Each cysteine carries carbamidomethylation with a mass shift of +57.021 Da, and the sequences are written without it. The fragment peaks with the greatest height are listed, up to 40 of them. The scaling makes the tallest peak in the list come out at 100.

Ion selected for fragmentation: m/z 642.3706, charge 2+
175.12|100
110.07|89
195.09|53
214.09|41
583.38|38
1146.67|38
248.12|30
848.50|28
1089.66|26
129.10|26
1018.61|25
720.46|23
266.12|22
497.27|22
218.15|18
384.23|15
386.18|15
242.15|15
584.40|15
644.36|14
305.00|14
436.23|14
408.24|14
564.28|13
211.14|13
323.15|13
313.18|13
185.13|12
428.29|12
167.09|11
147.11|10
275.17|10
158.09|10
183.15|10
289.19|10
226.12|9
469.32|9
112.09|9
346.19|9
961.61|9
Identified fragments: 110.07: H immonium, 112.09: R-NH3 immonium, 158.09: y1-NH3, 167.09: a2, 175.12: y1, 195.09: b2, 242.15: internal IQ, 248.12: b3-H2O, 266.12: b3, 323.15: b4, 408.24: a5, 436.23: b5, 469.32: y4-NH3, 497.27: b10-NH3 2+, 564.28: b6, 583.38: y5, 720.46: y6, 848.50: y7, 961.61: y8, 1018.61: y9, 1089.66: y10, 1146.67: y11
Rank 1: HGAGIQHPVIVR [very strong]
Modified residues: none; Elemental formula: C57H94N20O14; Calculated monoisotopic mass: 1282.7258 Da; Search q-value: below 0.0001; From protein: Probable aminotransferase Rv3329 (Rv3329, O53379); Position in protein: 34-45; Protein's organism: Mycobacterium tuberculosis; Observed mass: 1282.727 Da; Order not shown by the fragments: P8-V11

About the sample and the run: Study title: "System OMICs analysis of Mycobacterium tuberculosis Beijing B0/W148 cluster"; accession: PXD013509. The material is from Mycobacterium tuberculosis. The digest was prepared with trypsin. MS/MS acquired on Q Exactive.